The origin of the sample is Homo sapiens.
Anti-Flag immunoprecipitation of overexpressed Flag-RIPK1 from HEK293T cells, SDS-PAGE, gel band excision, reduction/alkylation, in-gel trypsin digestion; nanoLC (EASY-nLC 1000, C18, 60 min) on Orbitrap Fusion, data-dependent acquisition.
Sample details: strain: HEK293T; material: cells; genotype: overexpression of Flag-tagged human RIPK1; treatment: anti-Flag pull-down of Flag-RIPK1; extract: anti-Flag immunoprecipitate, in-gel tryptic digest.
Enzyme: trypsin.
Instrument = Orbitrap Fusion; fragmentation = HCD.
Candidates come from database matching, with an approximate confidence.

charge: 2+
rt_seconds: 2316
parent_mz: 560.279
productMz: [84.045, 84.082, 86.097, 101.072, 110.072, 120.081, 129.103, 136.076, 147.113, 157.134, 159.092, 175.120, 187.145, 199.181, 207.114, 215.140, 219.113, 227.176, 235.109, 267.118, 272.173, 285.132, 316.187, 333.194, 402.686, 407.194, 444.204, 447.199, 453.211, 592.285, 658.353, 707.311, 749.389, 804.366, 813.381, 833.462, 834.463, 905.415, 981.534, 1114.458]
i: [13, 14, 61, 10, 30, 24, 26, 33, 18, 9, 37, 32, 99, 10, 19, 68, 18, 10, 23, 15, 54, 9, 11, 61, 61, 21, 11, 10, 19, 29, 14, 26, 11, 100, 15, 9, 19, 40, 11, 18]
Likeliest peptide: TLTPDQW[Dioxidation]AR
Estimated confidence: 0.85
Chemical formula: C48H74N14O17
Intensity explained: 56%
Backbone bonds with an ion: 5 of 8
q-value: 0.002
From protein: BolA-like protein 2 (BOLA2, Q9H3K6)
Location: 74-82
Organism: Homo sapiens
Precursor neutral mass: 1118.543 Da
Interpreted peaks: 84.045: imm. Q-NH3 | 86.097: imm. L/I | 101.072: imm. Q | 159.092: imm. W | 175.120: y1 | 187.145: a2 | 215.140: b2 | 316.187: b3 | 402.686: y6^2 | 444.204: y7-H2O^2 | 447.199: y3-NH3 | 453.211: y7^2 | 592.285: y4 | 707.311: y5 | 804.366: y6 | 905.415: y7